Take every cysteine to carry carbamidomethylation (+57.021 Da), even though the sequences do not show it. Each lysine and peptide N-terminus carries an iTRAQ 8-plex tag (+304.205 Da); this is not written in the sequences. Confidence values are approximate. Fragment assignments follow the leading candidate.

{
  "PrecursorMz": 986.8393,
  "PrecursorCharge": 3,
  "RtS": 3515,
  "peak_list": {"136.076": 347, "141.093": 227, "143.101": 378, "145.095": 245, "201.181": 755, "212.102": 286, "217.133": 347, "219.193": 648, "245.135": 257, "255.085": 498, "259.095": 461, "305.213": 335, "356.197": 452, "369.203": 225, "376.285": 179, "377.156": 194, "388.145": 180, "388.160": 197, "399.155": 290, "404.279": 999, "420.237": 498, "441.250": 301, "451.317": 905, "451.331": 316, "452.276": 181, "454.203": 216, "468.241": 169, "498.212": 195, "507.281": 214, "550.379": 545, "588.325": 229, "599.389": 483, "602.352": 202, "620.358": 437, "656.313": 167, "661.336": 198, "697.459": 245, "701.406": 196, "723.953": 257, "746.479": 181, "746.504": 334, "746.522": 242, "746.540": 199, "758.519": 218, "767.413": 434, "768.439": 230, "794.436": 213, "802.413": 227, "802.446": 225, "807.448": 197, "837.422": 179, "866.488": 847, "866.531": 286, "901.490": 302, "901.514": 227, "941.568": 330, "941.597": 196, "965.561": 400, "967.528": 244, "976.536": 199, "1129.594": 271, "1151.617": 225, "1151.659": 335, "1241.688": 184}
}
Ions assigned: y1 +K (451.317), y2 +V (550.379), y3 +F (697.459), y5 +PF (941.568), b1 +D (420.237), b2 +S (507.281), b3 +L (620.358), b4 +F (767.413), b5 +V (866.488), b6 +V (965.561), b8 +GE (1151.617), b3-H2O (602.352), whole tag (305.213)
Candidate peptides:
1) DSLFVVGEIGGN[+0.9840]DFNFPFFVK isolated at M+1 [0.35]
2) DSLFVVGEIGGNDFN[+0.9840]FPFFVK isolated at M+1 [0.25]
3) DSLFVVGEIGGN[+0.9840]DFN[+0.9840]FPFFVK [0.20]
Protein: GDSL esterase/lipase (Ahy_B10g101153, A0A444WYM5)
Residues: 552-572
Organism: Arachis hypogaea

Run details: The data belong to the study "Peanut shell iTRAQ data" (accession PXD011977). The sample material stems from Arachis hypogaea. Recorded for this sample: run type: fraction series; material: shell; extract: high-pH reversed-phase peptide fraction; itraq channels: mixed treatment conditions. Digested with trypsin. Instrument for these spectra: TripleTOF 5600.